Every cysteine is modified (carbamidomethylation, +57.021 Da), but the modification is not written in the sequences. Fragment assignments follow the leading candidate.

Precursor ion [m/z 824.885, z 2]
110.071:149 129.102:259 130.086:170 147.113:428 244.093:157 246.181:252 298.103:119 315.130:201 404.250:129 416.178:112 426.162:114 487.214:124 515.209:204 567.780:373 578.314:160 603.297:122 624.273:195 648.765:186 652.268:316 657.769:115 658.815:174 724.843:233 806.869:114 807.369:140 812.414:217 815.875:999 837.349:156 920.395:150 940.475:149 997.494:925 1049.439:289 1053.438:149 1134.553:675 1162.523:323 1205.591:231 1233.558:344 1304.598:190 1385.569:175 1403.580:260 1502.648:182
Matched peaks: 110.071 Imm-H, 129.102 y1-H2O, 130.086 y1-NH3, 147.113 y1, 244.093 int. DQ, 246.181 y2, 298.103 b3-H2O, 315.130 int. ADQ, 404.250 y4, 426.162 b4-H2O, 487.214 a5, 515.209 b5, 567.780 y11++, 578.314 y6, 603.297 y12++, 624.273 a6, 652.268 b6, 657.769 b13-H2O++, 658.815 y13-NH3++, 724.843 y14++, 812.414 y8, 815.875 precursor-H2O++, 837.349 b8, 940.475 y9, 997.494 y10, 1053.438 b10-H2O, 1134.553 y11, 1205.591 y12, 1385.569 b14-H2O, 1403.580 b14, 1502.648 b15
Putative peptide: EADQAHGQSFSSSAVK (confidence 0.99)
Modified residues: none
Molecular formula: C68H105N21O27
Monoisotopic mass: 1647.7489 Da
Bond coverage: 10 of 15
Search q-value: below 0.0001
Taxon: Mus musculus
Stretches of unproven order: E1-A2, D3-Q4, S9-F10, S13-A14

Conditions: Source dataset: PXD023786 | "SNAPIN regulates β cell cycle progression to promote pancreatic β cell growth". The sample was prepared from Mus musculus. Sample details: strain: Min6; material: pancreatic beta cell line cells; treatment: anti-Flag pull-down; extract: Flag immunoprecipitation eluate. The enzyme used for digestion was trypsin. For these measurements the instrument was Orbitrap Fusion Lumos and fragmentation was done by HCD.